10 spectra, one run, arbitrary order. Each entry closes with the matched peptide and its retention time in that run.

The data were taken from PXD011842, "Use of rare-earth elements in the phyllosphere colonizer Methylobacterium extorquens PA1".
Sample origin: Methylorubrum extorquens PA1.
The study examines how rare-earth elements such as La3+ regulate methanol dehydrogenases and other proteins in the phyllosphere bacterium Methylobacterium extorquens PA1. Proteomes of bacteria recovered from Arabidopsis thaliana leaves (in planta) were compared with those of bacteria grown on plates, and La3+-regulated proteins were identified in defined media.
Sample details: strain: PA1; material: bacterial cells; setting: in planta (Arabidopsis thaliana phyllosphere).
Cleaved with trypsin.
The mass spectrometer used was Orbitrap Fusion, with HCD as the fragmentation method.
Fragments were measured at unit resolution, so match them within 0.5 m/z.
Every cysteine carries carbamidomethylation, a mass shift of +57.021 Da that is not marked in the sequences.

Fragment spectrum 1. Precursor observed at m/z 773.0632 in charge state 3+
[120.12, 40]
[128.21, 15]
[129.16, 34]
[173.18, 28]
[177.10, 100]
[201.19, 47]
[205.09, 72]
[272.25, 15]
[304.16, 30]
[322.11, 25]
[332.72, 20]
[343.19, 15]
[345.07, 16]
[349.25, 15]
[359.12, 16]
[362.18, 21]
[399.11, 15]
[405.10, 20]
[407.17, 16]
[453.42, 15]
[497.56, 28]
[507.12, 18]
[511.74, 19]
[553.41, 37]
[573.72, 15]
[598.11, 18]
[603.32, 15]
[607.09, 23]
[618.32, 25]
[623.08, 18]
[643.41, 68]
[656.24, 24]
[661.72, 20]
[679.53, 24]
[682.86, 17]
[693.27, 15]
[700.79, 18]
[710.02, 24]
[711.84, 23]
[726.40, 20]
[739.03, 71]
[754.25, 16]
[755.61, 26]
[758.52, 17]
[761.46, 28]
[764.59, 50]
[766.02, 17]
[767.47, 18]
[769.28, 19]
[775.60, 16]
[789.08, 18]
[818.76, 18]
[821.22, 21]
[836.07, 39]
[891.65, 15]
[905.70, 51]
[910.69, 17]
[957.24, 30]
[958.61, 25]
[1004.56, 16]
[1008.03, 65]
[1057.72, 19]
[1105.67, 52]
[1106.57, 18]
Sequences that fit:
* GFVTDQYSNTVTVFDPASLKK (firm, 99%)
Fragment matches: 120.12 (immonium F), 129.16 (y1-H2O), 177.10 (a2), 205.09 (b2), 304.16 (b3), 453.42 (y8²⁺), 553.41 (y10²⁺), 603.32 (y11²⁺), 607.09 (b11²⁺), 643.41 (y6), 754.25 (y14²⁺ or y20³⁺), 758.52 (y7), 905.70 (y8), 957.24 (y17²⁺), 1004.56 (y9), 1105.67 (y10), 1106.57 (y10 isotope)
RT: 72.5 min

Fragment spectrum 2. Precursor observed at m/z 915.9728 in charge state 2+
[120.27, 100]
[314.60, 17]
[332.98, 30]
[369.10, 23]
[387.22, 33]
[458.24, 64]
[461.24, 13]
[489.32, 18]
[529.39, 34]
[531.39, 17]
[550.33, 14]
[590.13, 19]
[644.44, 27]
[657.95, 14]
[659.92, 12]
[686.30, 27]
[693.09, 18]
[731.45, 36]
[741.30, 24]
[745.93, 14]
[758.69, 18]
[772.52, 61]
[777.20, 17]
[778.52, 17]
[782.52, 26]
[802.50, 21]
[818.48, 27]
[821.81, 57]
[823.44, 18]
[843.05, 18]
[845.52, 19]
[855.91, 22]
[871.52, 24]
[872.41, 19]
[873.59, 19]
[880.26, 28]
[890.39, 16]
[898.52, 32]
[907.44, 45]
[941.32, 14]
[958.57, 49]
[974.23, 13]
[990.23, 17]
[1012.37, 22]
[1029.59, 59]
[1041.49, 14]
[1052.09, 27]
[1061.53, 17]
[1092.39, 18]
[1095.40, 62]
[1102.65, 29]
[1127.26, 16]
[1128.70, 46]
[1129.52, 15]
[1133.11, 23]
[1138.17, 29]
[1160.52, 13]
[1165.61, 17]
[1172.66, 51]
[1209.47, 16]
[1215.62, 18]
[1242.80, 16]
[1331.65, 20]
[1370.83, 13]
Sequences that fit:
* NAFGAEIVASVPADEKGR (firm, 99%)
Fragment matches: 120.27 (immonium F), 461.24 (b5), 489.32 (y4), 686.30 (b7-NH3), 772.52 (y7), 802.50 (b8), 823.44 (y16²⁺), 845.52 (a9), 871.52 (y8), 907.44 (precursor-H2O²⁺), 958.57 (y9), 1029.59 (y10), 1128.70 (y11), 1129.52 (y11 isotope), 1370.83 (y13)
RT: 52.7 min

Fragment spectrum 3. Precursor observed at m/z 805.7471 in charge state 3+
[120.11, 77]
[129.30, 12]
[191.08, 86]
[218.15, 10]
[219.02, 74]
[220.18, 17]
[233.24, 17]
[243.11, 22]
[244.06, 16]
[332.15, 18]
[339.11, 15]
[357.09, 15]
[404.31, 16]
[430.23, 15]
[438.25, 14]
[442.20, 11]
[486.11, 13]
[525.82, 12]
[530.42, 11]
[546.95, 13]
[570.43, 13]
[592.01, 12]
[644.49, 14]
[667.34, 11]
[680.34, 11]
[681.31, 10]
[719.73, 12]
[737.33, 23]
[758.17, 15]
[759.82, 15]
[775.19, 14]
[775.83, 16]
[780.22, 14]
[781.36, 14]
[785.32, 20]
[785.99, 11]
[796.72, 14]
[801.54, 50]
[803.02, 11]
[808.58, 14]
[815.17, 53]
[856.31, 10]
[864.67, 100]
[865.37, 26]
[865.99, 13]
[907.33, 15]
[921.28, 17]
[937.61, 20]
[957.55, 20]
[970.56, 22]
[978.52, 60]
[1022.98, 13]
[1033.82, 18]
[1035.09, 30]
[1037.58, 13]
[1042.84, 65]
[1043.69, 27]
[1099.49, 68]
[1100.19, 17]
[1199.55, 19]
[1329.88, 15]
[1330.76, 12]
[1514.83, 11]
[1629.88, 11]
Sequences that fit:
* AFIENLVNWEYVEKLYGEAK (firm, 99%)
Fragment matches: 120.11 (immonium F), 191.08 (a2), 218.15 (y2), 219.02 (b2), 332.15 (b3), 404.31 (y4), 680.34 (y6), 758.17 (y12²⁺), 808.58 (y7), 815.17 (y13²⁺), 864.67 (y14²⁺), 921.28 (y15²⁺), 937.61 (y8), 1035.09 (b17²⁺), 1042.84 (y17²⁺), 1099.49 (b18²⁺ or y18²⁺), 1199.55 (y10), 1514.83 (y12)
RT: 98.3 min

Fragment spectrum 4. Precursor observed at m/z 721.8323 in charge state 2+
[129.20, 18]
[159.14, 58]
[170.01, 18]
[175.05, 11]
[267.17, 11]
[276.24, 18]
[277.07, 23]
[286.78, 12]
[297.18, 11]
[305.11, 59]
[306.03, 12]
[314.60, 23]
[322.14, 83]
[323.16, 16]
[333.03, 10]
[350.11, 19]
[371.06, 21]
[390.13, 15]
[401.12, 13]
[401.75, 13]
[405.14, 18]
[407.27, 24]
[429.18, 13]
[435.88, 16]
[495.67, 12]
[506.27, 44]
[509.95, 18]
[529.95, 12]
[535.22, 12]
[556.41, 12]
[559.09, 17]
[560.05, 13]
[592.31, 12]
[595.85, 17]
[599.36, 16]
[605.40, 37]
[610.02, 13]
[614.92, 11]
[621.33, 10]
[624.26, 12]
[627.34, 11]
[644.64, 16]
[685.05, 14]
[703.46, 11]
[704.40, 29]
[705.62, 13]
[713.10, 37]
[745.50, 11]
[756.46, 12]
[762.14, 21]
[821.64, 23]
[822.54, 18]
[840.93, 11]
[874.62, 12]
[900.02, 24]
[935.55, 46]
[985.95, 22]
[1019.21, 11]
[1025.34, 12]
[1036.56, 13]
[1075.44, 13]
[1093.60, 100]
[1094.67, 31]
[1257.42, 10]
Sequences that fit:
* WYGTNTDVTETR (firm, 99%)
Fragment matches: 175.05 (y1), 276.24 (y2), 322.14 (a2), 350.11 (b2), 405.14 (y3), 407.27 (b3), 506.27 (y4), 605.40 (y5), 713.10 (precursor-H2O²⁺), 935.55 (y8), 1036.56 (y9), 1093.60 (y10), 1094.67 (y10 isotope)
RT: 41.8 min

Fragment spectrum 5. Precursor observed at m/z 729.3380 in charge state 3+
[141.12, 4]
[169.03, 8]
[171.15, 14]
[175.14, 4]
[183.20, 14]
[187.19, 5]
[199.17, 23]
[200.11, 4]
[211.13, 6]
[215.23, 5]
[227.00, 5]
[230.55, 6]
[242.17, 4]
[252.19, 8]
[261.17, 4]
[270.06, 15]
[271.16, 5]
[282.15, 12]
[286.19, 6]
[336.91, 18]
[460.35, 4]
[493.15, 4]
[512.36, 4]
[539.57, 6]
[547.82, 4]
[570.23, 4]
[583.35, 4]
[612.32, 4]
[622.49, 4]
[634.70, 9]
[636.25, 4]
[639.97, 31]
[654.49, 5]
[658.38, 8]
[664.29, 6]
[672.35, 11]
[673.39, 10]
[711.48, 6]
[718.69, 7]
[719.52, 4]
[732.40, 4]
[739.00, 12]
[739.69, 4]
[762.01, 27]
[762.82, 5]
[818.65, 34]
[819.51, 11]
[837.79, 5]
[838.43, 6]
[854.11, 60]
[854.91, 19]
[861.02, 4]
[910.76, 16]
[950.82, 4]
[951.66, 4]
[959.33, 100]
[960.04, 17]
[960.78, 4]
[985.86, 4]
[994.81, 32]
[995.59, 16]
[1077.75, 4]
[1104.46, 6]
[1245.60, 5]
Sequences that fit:
* TPAPIALSACGEACDPDRER (firm, 99%)
Fragment matches: 171.15 (a2), 175.14 (y1), 199.17 (b2), 242.17 (a3), 252.19 (b3-H2O), 270.06 (b3), 286.19 (y2-H2O), 336.91 (y5²⁺), 460.35 (y3), 639.97 (y17³⁺), 664.29 (b7), 672.35 (y5), 762.01 (y13²⁺), 818.65 (y14²⁺), 854.11 (y15²⁺), 910.76 (y16²⁺), 959.33 (y17²⁺), 994.81 (y18²⁺)
RT: 45.4 min

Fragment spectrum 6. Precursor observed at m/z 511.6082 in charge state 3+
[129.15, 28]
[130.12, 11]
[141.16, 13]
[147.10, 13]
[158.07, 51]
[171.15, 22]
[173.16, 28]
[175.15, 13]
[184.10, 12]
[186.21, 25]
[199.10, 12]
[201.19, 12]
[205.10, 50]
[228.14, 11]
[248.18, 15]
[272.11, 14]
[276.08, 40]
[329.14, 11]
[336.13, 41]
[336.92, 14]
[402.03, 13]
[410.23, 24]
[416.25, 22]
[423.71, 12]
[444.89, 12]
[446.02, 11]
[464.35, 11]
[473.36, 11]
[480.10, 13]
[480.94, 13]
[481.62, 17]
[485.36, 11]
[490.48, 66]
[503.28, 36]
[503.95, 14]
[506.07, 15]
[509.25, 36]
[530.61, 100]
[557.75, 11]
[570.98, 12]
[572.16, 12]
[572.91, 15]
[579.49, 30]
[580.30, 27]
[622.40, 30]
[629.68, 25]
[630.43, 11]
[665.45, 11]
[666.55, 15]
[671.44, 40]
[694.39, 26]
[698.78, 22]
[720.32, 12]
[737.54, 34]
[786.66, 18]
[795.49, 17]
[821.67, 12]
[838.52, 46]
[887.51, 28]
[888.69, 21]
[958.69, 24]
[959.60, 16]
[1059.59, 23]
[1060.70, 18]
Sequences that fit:
* M(+15.99)GAVVTATDVRPATK (firm, 99%)
Fragment matches: 129.15 (y1-H2O), 147.10 (y1), 205.10 (b2), 248.18 (y2), 276.08 (b3), 336.13 (y6²⁺), 416.25 (y4), 480.10 (y9²⁺), 530.61 (y10²⁺), 629.68 (y12²⁺), 671.44 (y6), 887.51 (y8), 958.69 (y9), 959.60 (y9 isotope), 1059.59 (y10), 1060.70 (y10 isotope)
RT: 27.4 min

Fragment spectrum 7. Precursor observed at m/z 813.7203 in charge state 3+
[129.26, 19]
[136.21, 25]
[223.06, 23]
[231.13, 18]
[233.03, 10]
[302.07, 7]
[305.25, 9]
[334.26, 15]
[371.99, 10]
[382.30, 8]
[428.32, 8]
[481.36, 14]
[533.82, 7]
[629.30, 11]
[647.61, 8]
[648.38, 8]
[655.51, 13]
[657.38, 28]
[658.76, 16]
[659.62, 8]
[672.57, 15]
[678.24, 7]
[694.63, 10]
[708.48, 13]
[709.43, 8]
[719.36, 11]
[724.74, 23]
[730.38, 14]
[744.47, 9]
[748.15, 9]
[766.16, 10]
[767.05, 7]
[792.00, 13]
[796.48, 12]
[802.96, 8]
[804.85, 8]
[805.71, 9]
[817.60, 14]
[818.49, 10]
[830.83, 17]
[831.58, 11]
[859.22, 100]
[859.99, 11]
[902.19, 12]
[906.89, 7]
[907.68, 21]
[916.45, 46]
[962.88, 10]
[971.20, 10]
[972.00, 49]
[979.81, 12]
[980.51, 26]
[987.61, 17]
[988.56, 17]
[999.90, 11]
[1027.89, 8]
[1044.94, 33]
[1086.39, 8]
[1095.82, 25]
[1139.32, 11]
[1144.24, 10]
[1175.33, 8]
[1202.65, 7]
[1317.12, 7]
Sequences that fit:
* YSTEQNGEDVNSKGICPAALGTK (firm, 99%)
Fragment matches: 129.26 (y1-H2O), 136.21 (immonium Y), 223.06 (a2), 305.25 (y3), 334.26 (b3-H2O), 481.36 (b4), 657.38 (y7), 658.76 (y13²⁺), 708.48 (y14²⁺), 766.16 (y15²⁺), 802.96 (b15-H2O²⁺), 817.60 (y8), 830.83 (y16²⁺), 859.22 (y17²⁺), 916.45 (y18²⁺), 971.20 (y19-H2O²⁺), 987.61 (y10), 1044.94 (y20²⁺), 1086.39 (y21-H2O²⁺), 1202.65 (y12)
RT: 41.9 min

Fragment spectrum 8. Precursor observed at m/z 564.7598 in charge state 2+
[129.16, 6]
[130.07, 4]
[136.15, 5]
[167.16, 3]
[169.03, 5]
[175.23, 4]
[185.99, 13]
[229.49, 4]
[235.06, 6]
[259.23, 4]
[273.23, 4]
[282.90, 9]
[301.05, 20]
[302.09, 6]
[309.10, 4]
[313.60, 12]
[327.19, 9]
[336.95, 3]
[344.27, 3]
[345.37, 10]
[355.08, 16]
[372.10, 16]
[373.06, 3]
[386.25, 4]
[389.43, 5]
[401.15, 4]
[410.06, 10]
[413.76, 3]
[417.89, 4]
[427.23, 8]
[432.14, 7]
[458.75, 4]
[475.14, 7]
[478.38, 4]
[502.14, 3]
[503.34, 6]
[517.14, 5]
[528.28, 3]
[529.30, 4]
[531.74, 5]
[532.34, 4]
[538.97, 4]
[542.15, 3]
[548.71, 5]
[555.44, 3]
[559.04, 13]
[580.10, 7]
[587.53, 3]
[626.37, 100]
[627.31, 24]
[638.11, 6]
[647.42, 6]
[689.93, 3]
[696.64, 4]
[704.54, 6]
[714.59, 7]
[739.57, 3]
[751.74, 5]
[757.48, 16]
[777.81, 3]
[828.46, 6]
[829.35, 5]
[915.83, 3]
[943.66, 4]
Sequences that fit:
* ANDAMPPAGER (firm, 99%)
Fragment matches: 169.03 (b2-NH3), 175.23 (y1), 185.99 (b2), 273.23 (a3), 282.90 (b3-H2O), 301.05 (b3), 313.60 (y6²⁺), 355.08 (b4-NH3), 372.10 (b4), 373.06 (b4 isotope), 432.14 (y4), 503.34 (b5), 626.37 (y6), 627.31 (y6 isotope), 757.48 (y7), 828.46 (y8)
RT: 19.7 min

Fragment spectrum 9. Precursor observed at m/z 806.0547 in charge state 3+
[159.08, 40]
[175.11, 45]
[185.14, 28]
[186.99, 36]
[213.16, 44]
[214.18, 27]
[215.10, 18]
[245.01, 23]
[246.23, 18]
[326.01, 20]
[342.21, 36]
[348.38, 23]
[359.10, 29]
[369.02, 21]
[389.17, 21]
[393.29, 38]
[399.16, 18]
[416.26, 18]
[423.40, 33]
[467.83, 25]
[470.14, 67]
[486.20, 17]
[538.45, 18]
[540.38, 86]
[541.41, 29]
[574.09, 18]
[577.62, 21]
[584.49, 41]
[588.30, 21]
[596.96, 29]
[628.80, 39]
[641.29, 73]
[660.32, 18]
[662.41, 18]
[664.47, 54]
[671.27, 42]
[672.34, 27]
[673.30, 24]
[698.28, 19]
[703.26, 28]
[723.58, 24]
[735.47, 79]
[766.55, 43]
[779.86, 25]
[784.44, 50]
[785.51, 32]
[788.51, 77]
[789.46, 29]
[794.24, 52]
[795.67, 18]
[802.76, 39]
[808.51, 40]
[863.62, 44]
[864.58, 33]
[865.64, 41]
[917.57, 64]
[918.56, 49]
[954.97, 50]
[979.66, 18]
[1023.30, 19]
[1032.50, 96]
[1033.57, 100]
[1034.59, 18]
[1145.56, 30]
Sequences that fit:
* ITWSGGSLPDEQIDEFTFFAR (firm, 99%)
Fragment matches: 159.08 (immonium W), 175.11 (y1), 246.23 (y2), 393.29 (y3), 540.38 (y4), 541.41 (y4 isotope), 641.29 (y5), 784.44 (b8-H2O), 785.51 (b8-H2O isotope), 788.51 (y6), 789.46 (y6 isotope), 917.57 (y7), 1032.50 (y8), 1145.56 (y9)
RT: 103.4 min

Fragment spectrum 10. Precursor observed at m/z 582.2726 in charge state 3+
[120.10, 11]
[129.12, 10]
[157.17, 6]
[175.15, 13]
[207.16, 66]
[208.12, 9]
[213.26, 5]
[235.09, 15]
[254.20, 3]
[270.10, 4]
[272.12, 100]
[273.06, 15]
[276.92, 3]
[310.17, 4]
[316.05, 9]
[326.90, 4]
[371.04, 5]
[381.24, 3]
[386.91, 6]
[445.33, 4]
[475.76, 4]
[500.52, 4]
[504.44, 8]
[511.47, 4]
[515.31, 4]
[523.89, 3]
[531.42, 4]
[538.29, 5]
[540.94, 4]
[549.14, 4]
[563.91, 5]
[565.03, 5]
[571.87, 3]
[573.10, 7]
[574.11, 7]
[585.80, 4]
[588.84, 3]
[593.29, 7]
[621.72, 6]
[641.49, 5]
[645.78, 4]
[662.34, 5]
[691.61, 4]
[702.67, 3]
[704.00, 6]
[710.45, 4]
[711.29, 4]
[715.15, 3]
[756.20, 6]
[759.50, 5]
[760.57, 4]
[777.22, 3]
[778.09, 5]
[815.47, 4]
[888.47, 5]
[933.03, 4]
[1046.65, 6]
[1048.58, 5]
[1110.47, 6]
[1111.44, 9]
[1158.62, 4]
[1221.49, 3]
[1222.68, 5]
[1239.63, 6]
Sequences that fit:
* SFEGM(+15.99)EPAAFFKDPR (firm, 99%)
Fragment matches: 120.10 (immonium F), 175.15 (y1), 207.16 (a2), 235.09 (b2), 272.12 (y2), 515.31 (y4), 662.34 (y5), 1048.58 (y9)
RT: 56.4 min